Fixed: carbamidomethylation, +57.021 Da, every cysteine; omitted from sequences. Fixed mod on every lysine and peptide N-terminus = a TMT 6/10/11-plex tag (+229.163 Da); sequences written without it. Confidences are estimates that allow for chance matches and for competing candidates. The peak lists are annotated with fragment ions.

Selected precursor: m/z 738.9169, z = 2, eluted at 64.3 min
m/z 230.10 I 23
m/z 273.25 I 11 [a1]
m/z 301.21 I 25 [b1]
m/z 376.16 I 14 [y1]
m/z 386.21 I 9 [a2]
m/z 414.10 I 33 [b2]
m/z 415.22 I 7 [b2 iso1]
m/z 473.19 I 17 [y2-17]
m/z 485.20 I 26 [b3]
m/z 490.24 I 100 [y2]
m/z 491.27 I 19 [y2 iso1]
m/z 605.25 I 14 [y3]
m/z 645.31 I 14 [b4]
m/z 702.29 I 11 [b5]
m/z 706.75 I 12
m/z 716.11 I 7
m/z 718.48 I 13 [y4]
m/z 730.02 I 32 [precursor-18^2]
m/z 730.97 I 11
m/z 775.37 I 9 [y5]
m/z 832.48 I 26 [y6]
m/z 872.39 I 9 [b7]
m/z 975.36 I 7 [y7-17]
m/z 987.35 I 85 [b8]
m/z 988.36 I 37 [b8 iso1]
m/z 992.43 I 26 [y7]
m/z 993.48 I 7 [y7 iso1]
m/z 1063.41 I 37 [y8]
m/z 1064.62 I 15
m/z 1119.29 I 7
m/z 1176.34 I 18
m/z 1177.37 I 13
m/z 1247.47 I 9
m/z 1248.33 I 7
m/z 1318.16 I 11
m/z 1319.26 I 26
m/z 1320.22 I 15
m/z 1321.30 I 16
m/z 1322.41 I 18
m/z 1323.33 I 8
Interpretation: AIACGGLDNK
Confidence: high, 99%
Formula: C57[13C]8H111N15[15N]2O19S
Precursor mass error: +1.4 ppm
Cleavages seen: 9 of 9
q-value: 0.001
Precursor neutral mass: 1475.819 Da

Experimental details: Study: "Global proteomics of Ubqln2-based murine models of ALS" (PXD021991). The study covers Homo sapiens and Mus musculus. Conditions of this sample: material: hippocampus; tmt channels: Ubqln2 knockout and wild type littermates mixed; method: TMT10-plex SPS-MS3, Orbitrap Fusion; fraction: 8. Proteins were subjected to digestion with trypsin. Dissociation method: CID. The fragment scans are low resolution (about ±0.5 m/z).